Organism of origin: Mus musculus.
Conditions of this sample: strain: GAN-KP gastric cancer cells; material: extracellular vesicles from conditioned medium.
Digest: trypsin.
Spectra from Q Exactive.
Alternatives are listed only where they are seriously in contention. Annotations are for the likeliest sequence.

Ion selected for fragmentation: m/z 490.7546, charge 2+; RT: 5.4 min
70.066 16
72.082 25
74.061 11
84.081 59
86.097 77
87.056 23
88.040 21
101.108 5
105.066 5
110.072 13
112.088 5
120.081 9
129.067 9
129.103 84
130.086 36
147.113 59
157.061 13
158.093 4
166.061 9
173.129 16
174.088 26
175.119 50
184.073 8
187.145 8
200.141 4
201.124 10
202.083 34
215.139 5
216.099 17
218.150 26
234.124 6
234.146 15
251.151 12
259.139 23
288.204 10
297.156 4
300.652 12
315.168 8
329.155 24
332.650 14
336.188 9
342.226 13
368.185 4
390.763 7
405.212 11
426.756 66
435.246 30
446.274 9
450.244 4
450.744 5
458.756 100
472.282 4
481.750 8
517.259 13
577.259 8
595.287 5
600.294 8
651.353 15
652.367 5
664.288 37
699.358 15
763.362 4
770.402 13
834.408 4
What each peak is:
- 72.082: V immonium
- 84.081: K-NH3 immonium
- 87.056: a1
- 101.108: K immonium
- 112.088: R-NH3 immonium
- 129.103: y1-H2O
- 130.086: y1-NH3
- 147.113: y1
- 200.141: y2-H2O
- 201.124: y2-NH3
- 218.150: y2
- 332.650: b5++
- 342.226: a3
- 458.756: precursor-CH4SO++
- 481.750: precursor-H2O++
- 517.259: b4
- 600.294: b5-CH4SO
- 664.288: b5
- 763.362: b6
- 770.402: b7-CH4SO
- 834.408: b7
Sequence: NRVM(+15.99)M(+15.99)VAK (confidence 98%)
Modifications: oxidation on M4 and oxidation on M5; Theoretical neutral mass: 979.4943 Da; Protein match: Protein disulfide-isomerase A3 (Pdia3, P27773); Protein positions: 281-288; Species: Mus musculus; Order taken from the database: N1-M4